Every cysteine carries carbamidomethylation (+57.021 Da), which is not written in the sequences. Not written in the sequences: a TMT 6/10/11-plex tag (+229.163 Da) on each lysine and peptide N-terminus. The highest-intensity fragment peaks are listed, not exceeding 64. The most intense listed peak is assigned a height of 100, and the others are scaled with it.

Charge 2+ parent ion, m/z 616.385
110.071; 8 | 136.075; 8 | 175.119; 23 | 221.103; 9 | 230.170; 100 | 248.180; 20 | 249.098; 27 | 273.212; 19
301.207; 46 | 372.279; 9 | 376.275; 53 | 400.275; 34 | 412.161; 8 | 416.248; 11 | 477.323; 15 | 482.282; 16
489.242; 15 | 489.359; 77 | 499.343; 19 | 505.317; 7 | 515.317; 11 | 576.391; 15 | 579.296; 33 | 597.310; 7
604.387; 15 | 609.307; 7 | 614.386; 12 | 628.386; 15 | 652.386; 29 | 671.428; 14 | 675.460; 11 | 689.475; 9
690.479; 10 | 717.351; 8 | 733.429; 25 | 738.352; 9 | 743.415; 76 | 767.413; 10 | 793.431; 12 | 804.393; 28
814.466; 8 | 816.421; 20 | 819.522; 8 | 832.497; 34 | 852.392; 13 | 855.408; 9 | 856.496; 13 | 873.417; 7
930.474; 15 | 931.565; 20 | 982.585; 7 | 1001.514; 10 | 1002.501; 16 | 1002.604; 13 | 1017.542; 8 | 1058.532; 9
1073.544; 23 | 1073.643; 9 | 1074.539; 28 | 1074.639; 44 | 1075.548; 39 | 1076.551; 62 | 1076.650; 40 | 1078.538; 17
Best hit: AVVEDLK
Conf.: near certain
Modified residues: only the fixed ones
Explained intensity: 41%
Bonds covered: 6 of 6
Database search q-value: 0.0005
From protein: Ribosomal protein L19 (CTHT_0047080, G0S9T3)
Organism: Chaetomium thermophilum
Order taken from the database: none
Fragment matches:
376.28  y1
489.36  y2
604.39  y3
733.43  y4
832.50  y5
931.57  y6
301.21  b1
400.28  b2
499.34  b3
628.39  b4
743.42  b5
856.50  b6
273.21  a1
372.28  a2
230.17  cleaved tag
Likely also present: WVVEANER/2 at m/z 616.34, with y1 175.12, y4 489.24, b2 515.32, b3 614.39, y6 717.35, b5 814.47, y7 816.42

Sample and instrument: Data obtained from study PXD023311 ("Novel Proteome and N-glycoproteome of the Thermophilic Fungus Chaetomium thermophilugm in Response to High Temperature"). The sample originates from Thermochaetoides thermophila. Conditions of this sample: strain: CGMCC 3.17990; material: mycelium; medium: CCM medium; time: 3 days growth; temperature: 30, 50 and 55 °C mixed in one TMT set; fraction: 13. Enzyme: trypsin. Instrument: Q Exactive Plus (fragmentation by HCD).